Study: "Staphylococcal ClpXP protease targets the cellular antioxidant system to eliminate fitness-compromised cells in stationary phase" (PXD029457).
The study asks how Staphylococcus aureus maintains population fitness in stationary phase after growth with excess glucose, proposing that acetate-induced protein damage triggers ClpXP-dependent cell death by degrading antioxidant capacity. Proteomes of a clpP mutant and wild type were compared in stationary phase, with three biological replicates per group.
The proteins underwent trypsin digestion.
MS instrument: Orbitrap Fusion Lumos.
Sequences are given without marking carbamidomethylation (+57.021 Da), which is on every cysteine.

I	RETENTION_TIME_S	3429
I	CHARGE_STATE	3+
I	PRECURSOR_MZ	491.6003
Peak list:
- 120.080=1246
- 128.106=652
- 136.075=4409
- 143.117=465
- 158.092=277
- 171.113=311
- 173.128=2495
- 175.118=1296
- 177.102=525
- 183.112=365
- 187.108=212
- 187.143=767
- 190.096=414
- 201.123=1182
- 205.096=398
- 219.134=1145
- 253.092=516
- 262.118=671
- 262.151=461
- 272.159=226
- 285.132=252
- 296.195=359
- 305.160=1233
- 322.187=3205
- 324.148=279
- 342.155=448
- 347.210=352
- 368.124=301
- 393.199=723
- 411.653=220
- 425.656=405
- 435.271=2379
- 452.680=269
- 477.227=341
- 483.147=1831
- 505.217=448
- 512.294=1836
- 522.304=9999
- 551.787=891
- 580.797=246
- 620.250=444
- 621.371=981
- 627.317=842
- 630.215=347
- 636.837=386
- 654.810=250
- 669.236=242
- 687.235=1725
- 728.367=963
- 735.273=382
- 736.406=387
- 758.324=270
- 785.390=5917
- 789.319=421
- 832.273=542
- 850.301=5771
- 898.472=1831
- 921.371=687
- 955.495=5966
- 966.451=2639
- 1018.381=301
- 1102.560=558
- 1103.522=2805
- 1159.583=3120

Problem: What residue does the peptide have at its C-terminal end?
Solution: Arginine, symbol R.

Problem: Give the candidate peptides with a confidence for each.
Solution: VTLGFGLGTDHLSR
Probability correct: 99%
Could also be: nothing close

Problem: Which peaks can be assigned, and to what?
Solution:
| m/z | ion |
|---|---|
| 175.118 | y1 |
| 262.151 | y2 |
| 512.294 | y4 |
| 627.317 | y5 |
| 728.367 | y6 |
| 785.390 | y7 |
| 393.199 | y7(2+) |
| 898.472 | y8 |
| 955.495 | y9 |
| 1102.560 | y10 |
| 551.787 | y10(2+) |
| 1159.583 | y11 |
| 636.837 | y12(2+) |
| 201.123 | b2 |
| 158.092 | y1-NH3 |
| 305.160 | y5-H2O(2+) |
| 183.112 | b2-H2O |
| 296.195 | b3-H2O |
| 173.128 | a2 |
| 262.118 | int(GFG) |
| 272.159 | int(TLG) |
| 120.080 | F immonium |